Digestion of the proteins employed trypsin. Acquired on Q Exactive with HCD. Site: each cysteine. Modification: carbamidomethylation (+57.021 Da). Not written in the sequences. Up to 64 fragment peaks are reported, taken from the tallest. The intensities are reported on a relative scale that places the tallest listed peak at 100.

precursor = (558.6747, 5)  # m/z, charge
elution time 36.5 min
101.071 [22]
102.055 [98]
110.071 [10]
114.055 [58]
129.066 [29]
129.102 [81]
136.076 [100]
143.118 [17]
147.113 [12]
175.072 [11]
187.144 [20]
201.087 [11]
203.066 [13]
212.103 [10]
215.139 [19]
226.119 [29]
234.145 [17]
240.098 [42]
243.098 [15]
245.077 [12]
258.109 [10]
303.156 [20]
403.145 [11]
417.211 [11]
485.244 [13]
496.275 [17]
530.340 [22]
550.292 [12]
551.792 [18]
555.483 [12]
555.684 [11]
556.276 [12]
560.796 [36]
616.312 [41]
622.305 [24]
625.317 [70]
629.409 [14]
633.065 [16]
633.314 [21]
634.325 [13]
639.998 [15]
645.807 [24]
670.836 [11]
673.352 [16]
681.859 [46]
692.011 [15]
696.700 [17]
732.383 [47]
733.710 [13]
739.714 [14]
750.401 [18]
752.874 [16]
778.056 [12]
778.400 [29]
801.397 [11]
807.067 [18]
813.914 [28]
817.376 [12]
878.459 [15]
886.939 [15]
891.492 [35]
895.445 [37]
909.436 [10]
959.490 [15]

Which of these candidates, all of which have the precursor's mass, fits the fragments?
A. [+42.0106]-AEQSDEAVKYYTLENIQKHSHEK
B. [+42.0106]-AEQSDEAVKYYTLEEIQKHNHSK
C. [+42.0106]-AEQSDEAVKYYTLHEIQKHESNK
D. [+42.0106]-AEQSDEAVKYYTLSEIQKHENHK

Pick B, [+42.0106]-AEQSDEAVKYYTLEEIQKHNHSK. Matched b and y ions per candidate: 16 for A, 21 for B, 15 for C and 15 for D.

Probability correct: 99%
Peak identities: 136.08 is Y immonium | 102.06 is E immonium | 129.10 is y1-18 | 625.32 is y10^2+ | 114.06 is b1 | 732.38 is y12^2+ | 681.86 is y11^2+ | 240.10 is int(EQ-18) | 616.31 is y10-18^2+ | 895.45 is y14^2+ | 560.80 is y9^2+ | 813.91 is y13^2+ | 622.31 is y5 | 101.07 is Q immonium | 187.14 is int(TL-28) | 215.14 is int(TL) | 551.79 is y9-18^2+ | 750.40 is y6 | 496.28 is y8^2+ | 696.70 is y17^3+ | 234.15 is y2 | 673.35 is y11-17^2+ | 640.00 is y15^3+ | 959.49 is y15^2+ | 878.46 is y7 | 243.10 is b2 | 886.94 is y14-17^2+ | 739.71 is y18^3+ | 203.07 is int(SD) | 485.24 is y4 | 556.28 is int(KYYT) | 778.06 is y19^3+ | 245.08 is int(DE) | 147.11 is y1 | 201.09 is int(EA) | 175.07 is int(SD-28) | 417.21 is y10^3+ | 403.15 is int(SDEA) | 258.11 is int(EQ) | 110.07 is H immonium